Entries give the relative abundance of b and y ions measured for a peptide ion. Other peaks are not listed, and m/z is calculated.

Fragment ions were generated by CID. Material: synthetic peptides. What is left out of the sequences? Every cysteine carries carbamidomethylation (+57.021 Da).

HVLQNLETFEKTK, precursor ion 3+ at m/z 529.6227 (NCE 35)
(1211.61,2.0) [b10] / (1109.58,1.7) [y9] / (1082.56,0.7) [b9] / (995.54,2.1) [y8] /
(935.49,4.1) [b8] / (882.46,44.7) [y7] / (834.45,18.1) [b7] / (753.41,68.0) [y6] /
(725.40,42.5) [y12^2] / (720.88,10.8) [b12^2] / (705.40,25.7) [b6] / (675.87,100.0) [y11^2] /
(670.35,2.5) [b11^2] / (652.37,28.3) [y5] / (619.32,3.1) [y10^2] / (606.31,2.3) [b10^2] /
(592.32,87.4) [b5] / (555.30,3.2) [y9^2] / (541.79,0.1) [b9^2] / (505.30,14.9) [y4] /
(498.27,9.0) [y8^2] / (478.28,19.1) [b4] / (468.25,10.1) [b8^2] / (441.73,10.6) [y7^2] /
(417.73,7.3) [b7^2] / (377.21,26.6) [y6^2] / (376.26,11.4) [y3] / (353.21,11.9) [b6^2] /
(350.22,9.1) [b3] / (326.69,4.8) [y5^2] / (296.66,13.6) [b5^2] / (253.15,0.1) [y4^2] /
(248.16,4.9) [y2] / (239.64,3.0) [b4^2] / (237.13,18.2) [b2] / (188.63,0.6) [y3^2]

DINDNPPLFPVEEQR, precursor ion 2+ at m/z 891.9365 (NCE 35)
(1608.75,1.3) [b14] / (1554.75,0.4) [y13] / (1480.70,2.0) [b13] / (1440.71,2.1) [y12] /
(1351.65,3.1) [b12] / (1325.68,6.0) [y11] / (1222.61,5.2) [b11] / (1211.64,91.0) [y10] /
(1123.54,0.3) [b10] / (1114.59,19.5) [y9] / (1026.49,42.7) [b9] / (1017.54,1.4) [y8] /
(904.45,38.9) [y7] / (879.42,14.2) [b8] / (834.42,2.7) [y14^2] / (777.88,11.6) [y13^2] /
(766.34,0.2) [b7] / (757.38,100.0) [y6] / (720.86,0.7) [y12^2] / (669.28,4.2) [b6] /
(663.35,4.5) [y11^2] / (660.33,1.1) [y5] / (606.32,39.0) [y10^2] / (572.23,21.1) [b5] /
(561.26,8.6) [y4] / (557.80,1.5) [y9^2] / (509.27,0.7) [y8^2] / (458.19,3.6) [b4] /
(452.73,0.2) [y7^2] / (432.22,3.2) [y3] / (343.16,1.3) [b3] / (303.18,2.1) [y2]

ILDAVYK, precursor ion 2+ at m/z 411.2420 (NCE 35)
(708.39,19.1) [y6] / (675.37,1.1) [b6] / (595.31,100.0) [y5] / (512.31,1.0) [b5] /
(480.28,3.6) [y4] / (354.70,0.6) [y6^2] / (342.20,2.8) [b3] / (310.18,1.6) [y2] /
(298.16,0.1) [y5^2] / (240.64,0.1) [y4^2] / (227.18,27.1) [b2] / (147.11,0.7) [y1]

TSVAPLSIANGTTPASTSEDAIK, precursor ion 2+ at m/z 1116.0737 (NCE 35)
(1971.95,2.2) [b21] / (1900.91,0.7) [b20] / (1872.95,13.0) [y19] / (1785.89,1.8) [b19] /
(1775.90,4.6) [y18] / (1662.82,15.2) [y17] / (1656.84,0.4) [b18] / (1575.79,7.9) [y16] /
(1569.81,4.6) [b17] / (1468.76,3.9) [b16] / (1462.70,55.4) [y15] / (1391.66,28.0) [y14] /
(1381.73,5.7) [b15] / (1310.70,1.6) [b14] / (1277.62,30.9) [y13] / (1220.60,20.0) [y12] /
(1213.64,12.6) [b13] / (1119.55,4.5) [y11] / (1022.03,13.5) [y21^2] / (1018.51,100.0) [y10] /
(1011.55,11.4) [b11] / (972.50,35.0) [y20^2] / (954.53,6.6) [b10] / (936.98,98.0) [y19^2] /
(921.45,9.0) [y9] / (888.45,17.0) [y18^2] / (850.42,16.9) [y8] / (840.48,11.9) [b9] /
(788.40,2.2) [y16^2] / (769.45,12.8) [b8] / (763.38,13.6) [y7] / (731.85,7.3) [y15^2] /
(696.34,5.6) [y14^2] / (662.34,9.1) [y6] / (656.36,7.4) [b7] / (639.31,4.8) [y13^2] /
(575.30,4.6) [y5] / (569.33,3.0) [b6] / (560.28,1.9) [y11^2] / (456.25,1.4) [b5] /
(446.26,7.0) [y4] / (359.19,2.5) [b4] / (331.23,1.6) [y3]

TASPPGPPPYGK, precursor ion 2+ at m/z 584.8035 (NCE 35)
(1067.55,0.1) [y11] / (1022.49,0.8) [b11] / (996.51,6.8) [y10] / (965.47,1.7) [b10] /
(909.48,16.4) [y9] / (812.43,6.8) [y8] / (802.41,0.2) [b9] / (715.38,1.8) [y7] /
(705.36,0.3) [b8] / (658.36,2.2) [y6] / (608.30,0.3) [b7] / (561.30,1.3) [y5] /
(534.28,0.4) [y11^2] / (511.25,1.4) [b6] / (498.76,69.6) [y10^2] / (464.25,0.8) [y4] /
(455.25,100.0) [y9^2] / (454.23,0.9) [b5] / (406.72,3.0) [y8^2] / (367.20,0.2) [y3] /
(358.19,0.2) [y7^2] / (357.18,0.5) [b4] / (329.68,0.2) [y6^2] / (260.12,3.2) [b3] /
(204.13,0.5) [y2] / (173.09,1.0) [b2]

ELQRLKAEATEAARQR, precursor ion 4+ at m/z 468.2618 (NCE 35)
(1102.56,0.1) [y10] / (1039.59,0.1) [b9] / (1031.52,0.1) [y9] / (968.55,0.1) [b8] /
(902.48,0.1) [y8] / (848.46,0.1) [b15^2] / (839.51,0.2) [b7] / (831.44,0.1) [y7] /
(814.45,0.2) [y14^2] / (784.43,0.1) [b14^2] / (768.47,1.7) [b6] / (750.42,6.8) [y13^2] /
(730.40,0.7) [y6] / (706.38,0.2) [b13^2] / (672.37,0.6) [y12^2] / (670.86,0.3) [b12^2] /
(640.38,2.5) [b5] / (635.34,2.3) [b11^2] / (615.83,6.4) [y11^2] / (601.35,0.3) [y5] /
(581.00,4.1) [y15^3] / (570.82,0.1) [b10^2] / (565.98,2.0) [b15^3] / (551.78,100.0) [y10^2] /
(543.30,22.5) [y14^3] / (530.32,0.9) [y4] / (527.29,1.8) [b4] / (523.29,0.6) [b14^3] /
(516.27,27.3) [y9^2] / (500.62,9.8) [y13^3] / (484.78,0.9) [b8^2] / (459.28,17.2) [y3] /
(451.74,42.3) [y8^2] / (448.58,4.6) [y12^3] / (423.90,0.2) [b11^3] / (420.26,2.6) [b7^2] /
(416.23,5.1) [y7^2] / (384.74,0.5) [b6^2] / (380.88,0.3) [b10^3] / (371.19,0.2) [b3] /
(368.19,4.2) [y10^3] / (365.70,1.1) [y6^2] / (347.20,0.1) [b9^3] / (323.52,0.2) [b8^3] /
(320.69,0.3) [b5^2] / (303.18,1.3) [y2] / (301.50,23.5) [y8^3] / (301.18,23.5) [y5^2] /
(280.51,0.1) [b7^3] / (277.82,0.3) [y7^3] / (265.66,0.4) [y4^2] / (244.14,0.2) [y6^3] /
(243.13,1.7) [b2] / (230.14,0.1) [y3^2] / (201.12,1.8) [y5^3] / (175.12,1.3) [y1] /
(153.76,0.1) [y3^3] / (152.09,0.1) [y2^2]

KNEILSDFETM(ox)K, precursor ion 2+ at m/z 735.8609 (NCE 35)
(1342.62,69.1) [y11] / (1324.61,14.5) [b11] / (1228.58,28.7) [y10] / (1177.57,13.4) [b10] /
(1099.53,35.7) [y9] / (1076.53,36.8) [b9] / (986.45,94.2) [y8] / (947.48,9.1) [b8] /
(873.37,100.0) [y7] / (800.41,74.7) [b7] / (786.33,25.6) [y6] / (685.39,14.8) [b6] /
(671.31,82.5) [y5] / (662.81,4.8) [b11^2] / (614.79,0.8) [y10^2] / (598.36,36.6) [b5] /
(589.29,3.1) [b10^2] / (550.27,1.4) [y9^2] / (538.77,1.0) [b9^2] / (524.24,9.1) [y4] /
(485.27,18.4) [b4] / (474.25,0.2) [b8^2] / (400.71,0.3) [b7^2] / (395.20,25.0) [y3] /
(372.19,8.0) [b3] / (343.20,0.1) [b6^2] / (294.15,6.9) [y2] / (243.15,8.4) [b2]